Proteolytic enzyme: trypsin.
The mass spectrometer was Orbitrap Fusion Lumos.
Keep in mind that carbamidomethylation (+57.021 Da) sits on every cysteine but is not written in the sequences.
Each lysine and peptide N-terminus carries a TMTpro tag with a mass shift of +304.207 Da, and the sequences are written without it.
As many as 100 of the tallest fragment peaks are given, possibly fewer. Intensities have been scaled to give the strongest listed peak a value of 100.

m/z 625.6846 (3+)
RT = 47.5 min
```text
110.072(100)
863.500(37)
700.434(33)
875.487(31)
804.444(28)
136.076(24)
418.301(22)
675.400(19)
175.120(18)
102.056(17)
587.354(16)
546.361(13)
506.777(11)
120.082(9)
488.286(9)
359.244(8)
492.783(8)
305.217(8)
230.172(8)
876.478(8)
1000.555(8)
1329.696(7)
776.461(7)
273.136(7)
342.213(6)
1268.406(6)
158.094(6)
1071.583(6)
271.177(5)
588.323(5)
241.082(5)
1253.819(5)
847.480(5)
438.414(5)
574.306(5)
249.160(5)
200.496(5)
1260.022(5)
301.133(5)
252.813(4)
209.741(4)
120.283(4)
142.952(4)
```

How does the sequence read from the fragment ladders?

The precursor has m/z 625.6846 and charge 3+, which gives a neutral mass of 1874.032 Da.

The y ions, taken from the C-terminus, build up from water plus a proton (19.018):
y1 175.120: +156.102 = R
y3 359.244: +184.124 = possibly A + L/I
y4 488.286: +129.042 = E
y5 587.354: +99.068 = V
y6 700.434: +113.080 = L/I
y7 863.500: +163.066 = Y
y8 1000.555: +137.055 = H
y9 1071.583: +71.028 = A
Subtract the last y ion from the whole peptide (MH+): 803.46 = a gap, not read here

For the b series, read from the N-terminus and start from a proton (1.007):
b1 418.301: +417.294 = L/I with the terminal +304.21
b2 546.361: +128.060 = Q
b3 675.400: +129.039 = E
b4 804.444: +129.044 = E
b5 875.487: +71.043 = A

Putting the steps together: LQEEAHYLVE[184.124 Da]R. This is not a full sequence. Read L as L or I.

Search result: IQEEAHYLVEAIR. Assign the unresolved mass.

AI accounts for the 184.124 gap (calc. 184.121).
Total: 1874.022 Da calculated, 1874.032 Da from the precursor.

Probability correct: 0.99
Assignments:
110.072  imm(H)
863.500  y7
700.434  y6
875.487  b5
804.444  b4
136.076  imm(Y)
418.301  b1
675.400  b3
175.120  y1
102.056  imm(E)
587.354  y5
546.361  b2
506.777  b6^2
488.286  y4
359.244  y3
305.217  intact tag
1000.555  y8
1329.696  y11
273.136  int(HY-CO)
342.213  y3-NH3
158.094  y1-NH3
1071.583  y9
271.177  y2-NH3
301.133  int(HY)